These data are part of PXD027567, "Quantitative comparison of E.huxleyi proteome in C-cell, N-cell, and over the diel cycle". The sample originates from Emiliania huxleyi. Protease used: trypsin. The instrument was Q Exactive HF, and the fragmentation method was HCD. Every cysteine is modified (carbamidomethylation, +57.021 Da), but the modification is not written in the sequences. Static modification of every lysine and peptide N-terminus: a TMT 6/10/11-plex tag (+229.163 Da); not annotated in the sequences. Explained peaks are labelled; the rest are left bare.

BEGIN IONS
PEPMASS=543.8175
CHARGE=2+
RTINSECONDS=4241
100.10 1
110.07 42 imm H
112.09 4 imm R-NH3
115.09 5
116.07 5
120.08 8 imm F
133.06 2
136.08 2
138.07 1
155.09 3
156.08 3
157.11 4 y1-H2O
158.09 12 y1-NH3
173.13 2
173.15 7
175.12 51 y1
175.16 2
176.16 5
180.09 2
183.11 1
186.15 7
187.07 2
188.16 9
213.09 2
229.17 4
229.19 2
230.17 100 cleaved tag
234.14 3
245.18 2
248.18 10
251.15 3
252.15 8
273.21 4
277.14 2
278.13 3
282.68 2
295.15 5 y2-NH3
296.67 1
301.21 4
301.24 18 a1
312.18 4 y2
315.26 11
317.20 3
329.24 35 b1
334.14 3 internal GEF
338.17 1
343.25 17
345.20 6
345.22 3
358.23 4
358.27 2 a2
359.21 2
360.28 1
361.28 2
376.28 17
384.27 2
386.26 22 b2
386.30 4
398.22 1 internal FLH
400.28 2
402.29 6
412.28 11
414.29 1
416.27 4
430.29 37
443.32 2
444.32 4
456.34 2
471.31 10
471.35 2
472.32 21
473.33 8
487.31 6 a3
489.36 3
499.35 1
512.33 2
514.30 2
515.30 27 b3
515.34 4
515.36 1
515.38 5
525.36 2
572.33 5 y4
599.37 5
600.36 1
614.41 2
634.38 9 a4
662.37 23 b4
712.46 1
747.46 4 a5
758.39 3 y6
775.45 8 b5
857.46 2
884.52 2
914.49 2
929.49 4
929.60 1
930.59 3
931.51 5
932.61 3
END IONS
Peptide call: VGEFLHR - 95%
Modifications: only the fixed ones | Formula: C47[13C]4H80N13[15N]O12 | Calculated mass: 1085.6185 Da | Error: +1.8 ppm | Explained intensity: 53% | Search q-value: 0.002 | From protein: Serine hydroxymethyltransferase (EMIHUDRAFT_433725, R1DPF5) | Location: 401-407 | Taxon: Emiliania huxleyi | Neutral mass: 1085.620 Da